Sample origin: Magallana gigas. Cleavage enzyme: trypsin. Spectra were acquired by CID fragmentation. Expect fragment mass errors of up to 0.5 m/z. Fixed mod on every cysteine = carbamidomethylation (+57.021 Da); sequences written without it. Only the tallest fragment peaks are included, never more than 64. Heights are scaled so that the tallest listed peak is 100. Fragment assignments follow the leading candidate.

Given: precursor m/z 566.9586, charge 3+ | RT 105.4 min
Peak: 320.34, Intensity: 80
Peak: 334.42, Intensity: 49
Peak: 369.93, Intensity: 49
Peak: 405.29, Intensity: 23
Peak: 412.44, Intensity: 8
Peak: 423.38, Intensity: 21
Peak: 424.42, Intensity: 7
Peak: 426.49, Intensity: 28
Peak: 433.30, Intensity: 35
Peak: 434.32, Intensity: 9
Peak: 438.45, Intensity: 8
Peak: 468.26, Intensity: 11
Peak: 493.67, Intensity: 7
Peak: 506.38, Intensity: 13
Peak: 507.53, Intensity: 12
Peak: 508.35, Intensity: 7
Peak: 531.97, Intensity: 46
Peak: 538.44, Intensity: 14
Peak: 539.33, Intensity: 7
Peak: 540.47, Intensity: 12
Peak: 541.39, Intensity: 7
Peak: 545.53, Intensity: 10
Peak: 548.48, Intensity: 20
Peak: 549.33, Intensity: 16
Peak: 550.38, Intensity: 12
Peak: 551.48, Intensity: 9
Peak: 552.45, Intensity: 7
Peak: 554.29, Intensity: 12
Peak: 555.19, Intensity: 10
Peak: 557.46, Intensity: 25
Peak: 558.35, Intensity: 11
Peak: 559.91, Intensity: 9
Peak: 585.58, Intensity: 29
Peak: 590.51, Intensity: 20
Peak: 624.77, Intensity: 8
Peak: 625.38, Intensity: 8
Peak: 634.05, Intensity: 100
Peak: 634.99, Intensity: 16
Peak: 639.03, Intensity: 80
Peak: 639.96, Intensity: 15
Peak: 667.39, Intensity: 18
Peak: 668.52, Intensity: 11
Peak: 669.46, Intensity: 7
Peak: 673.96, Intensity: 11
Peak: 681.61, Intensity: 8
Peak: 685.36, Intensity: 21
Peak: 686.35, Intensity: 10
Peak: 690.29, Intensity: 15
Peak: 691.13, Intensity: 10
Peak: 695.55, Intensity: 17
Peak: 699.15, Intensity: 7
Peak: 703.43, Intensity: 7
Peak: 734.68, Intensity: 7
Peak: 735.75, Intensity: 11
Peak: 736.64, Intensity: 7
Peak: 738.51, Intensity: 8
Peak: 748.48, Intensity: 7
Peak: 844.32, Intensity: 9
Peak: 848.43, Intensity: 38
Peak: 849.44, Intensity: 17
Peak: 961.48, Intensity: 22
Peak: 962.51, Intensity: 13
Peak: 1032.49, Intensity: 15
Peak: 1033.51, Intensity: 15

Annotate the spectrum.
423.38 y3 +LYK | 538.44 y4 +D | 685.36 y5 +F | 848.43 y6 +Y | 961.48 y7 +L | 1032.49 y8 +A | 585.58 y9(2+) +H | 634.05 y10(2+) +P | 690.29 y11(2+) +I | 320.34 b3 +[-17.0265]-QAH | 433.30 b4 +I | 667.39 b6 +PH | 334.42 b6(2+) | 738.51 b7 +A | 369.93 b7(2+) | 639.03 b11(2+) | 695.55 b12(2+) +L | 681.61 y11-H2O(2+) | 405.29 y3-H2O or a4 | 426.49 b8(2+) or b11(3+) | 424.42 y3 iso1 | 434.32 b4 iso1 | 686.35 y5 iso1 | 849.44 y6 iso1 | 962.51 y7 iso1

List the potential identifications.
[-17.0265]-QAHIPHALYFDLYK [99%]

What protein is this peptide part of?
Rhodanese domain-containing protein (A0A8W8I9F3), residues 68 to 81.

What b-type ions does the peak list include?
b3, b4, b6, b7, b11 and b12.

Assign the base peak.
That's y10(2+) at m/z 634.05, in other words the last 10 residues (PHALYFDLYK), charge 2+.

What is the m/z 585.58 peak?
What appears at m/z 585.58 is y9(2+), namely the last 9 residues (HALYFDLYK), charge 2+.